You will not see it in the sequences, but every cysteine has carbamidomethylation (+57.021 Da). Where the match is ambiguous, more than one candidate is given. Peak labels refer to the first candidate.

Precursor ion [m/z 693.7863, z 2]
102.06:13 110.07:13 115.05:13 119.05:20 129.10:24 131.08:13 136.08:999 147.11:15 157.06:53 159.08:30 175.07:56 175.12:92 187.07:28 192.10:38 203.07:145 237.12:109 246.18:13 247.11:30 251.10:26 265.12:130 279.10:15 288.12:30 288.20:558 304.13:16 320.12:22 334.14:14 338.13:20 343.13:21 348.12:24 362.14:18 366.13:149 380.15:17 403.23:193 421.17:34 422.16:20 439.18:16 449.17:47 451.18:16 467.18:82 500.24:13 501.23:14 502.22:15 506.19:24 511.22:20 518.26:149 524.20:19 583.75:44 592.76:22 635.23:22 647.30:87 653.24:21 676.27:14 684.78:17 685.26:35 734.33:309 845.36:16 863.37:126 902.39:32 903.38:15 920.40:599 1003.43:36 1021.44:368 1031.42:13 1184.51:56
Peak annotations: 175.12 is y1+, 288.20 is y2+, 403.23 is y3+, 518.26 is y4+, 647.30 is y5+, 734.33 is y6+, 863.37 is y7+, 920.40 is y8+, 1021.44 is y9+, 511.22 is y9++, 1184.51 is y10+, 592.76 is y10++, 203.07 is b2+, 366.13 is b3+, 467.18 is b4+, 524.20 is b5+, 653.24 is b6+, 500.24 is y4-H2O+, 501.23 is y4-NH3+, 845.36 is y7-H2O+, 902.39 is y8-H2O+, 1003.43 is y9-H2O+, 502.22 is y9-H2O++, 583.75 is y10-H2O++, 348.12 is b3-H2O+, 449.17 is b4-H2O+, 506.19 is b5-H2O+, 635.23 is b6-H2O+, 175.07 is a2+, 338.13 is a3+, 439.18 is a4+, 684.78 is parent-H2O++, 131.08 is internal TG-CO, 159.08 is internal TG, 187.07 is internal GE, 237.12 is internal YT-CO, 247.11 is internal YT-H2O, 251.10 is internal DY-CO, 265.12 is internal YT, 279.10 is internal DY, 288.12 is internal TGE, 362.14 is internal DYT-H2O, 380.15 is internal DYT, 451.18 is internal YTGE, 102.06 is Imm-E, 136.08 is Imm-Y, 903.38 is y8-H2O+ iso1
Candidate sequences: {"SDYTGESEN[+0.9840]DIR": "very high, 99%"}
Mods: deamidation on N9 | Elemental formula: C55H83N15O27 | Calculated monoisotopic mass: 1385.5583 Da | Precursor error: -0.2 ppm | Cleavages seen: 10 of 11 | Species: Photorhabdus laumondii | Order not shown by the fragments: S1-D2

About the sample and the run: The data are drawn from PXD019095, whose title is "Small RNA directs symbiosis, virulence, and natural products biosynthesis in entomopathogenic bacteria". The analysed material came from Photorhabdus laumondii. The protease here was trypsin. Mass spectrometer: Q Exactive.